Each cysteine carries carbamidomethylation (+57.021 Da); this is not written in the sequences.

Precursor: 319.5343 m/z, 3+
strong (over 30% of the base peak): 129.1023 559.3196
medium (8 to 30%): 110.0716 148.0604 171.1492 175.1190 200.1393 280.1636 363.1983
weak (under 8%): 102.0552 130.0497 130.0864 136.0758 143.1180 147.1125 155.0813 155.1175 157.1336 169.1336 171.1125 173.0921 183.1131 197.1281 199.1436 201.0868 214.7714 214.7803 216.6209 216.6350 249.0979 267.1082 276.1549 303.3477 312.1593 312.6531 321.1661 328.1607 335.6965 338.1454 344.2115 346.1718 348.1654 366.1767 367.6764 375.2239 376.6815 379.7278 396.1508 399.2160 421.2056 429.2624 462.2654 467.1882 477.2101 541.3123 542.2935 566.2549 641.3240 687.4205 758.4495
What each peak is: y1 +R = 175.1190, y3 +ST = 363.1983, y4 +V = 462.2654, y5 +P = 559.3196, y5(2+) = 280.1636, y6 +K = 687.4205, y6(2+) = 344.2115, y7 +A = 758.4495, y7(2+) = 379.7278, y8(2+) +V = 429.2624, b2 +VV = 199.1436, y3-17 = 346.1718, y5-18 = 541.3123, y5-17 = 542.2935, y6-17(2+) = 335.6965, a2 = 171.1492, int VA-28 = 143.1180, int PV-28 = 169.1336, int VA = 171.1125, int PV = 197.1281, int AK = 200.1393
Candidate: VVAKPVSTR, 0.99
PTMs: none
Calculated mass: 955.5815 Da
Precursor mass error: -0.4 ppm
Cleavages seen: 7 of 8
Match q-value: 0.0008
Neutral mass: 955.581 Da

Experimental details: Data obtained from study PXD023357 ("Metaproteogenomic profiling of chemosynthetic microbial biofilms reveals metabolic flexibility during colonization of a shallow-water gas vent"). The sample: organism: microbial mat metagenome (Epsilon- and Gammaproteobacteria); material: filamentous microbial biofilm; setting: shallow-water marine gas vent, about 3 m depth; extract: total protein, Laemmli buffer and urea, in-gel trypsin digest; method: label-free nanoLC-MS/MS, C18, Q Exactive HF, data-dependent acquisition. Enzyme used for proteolysis: trypsin.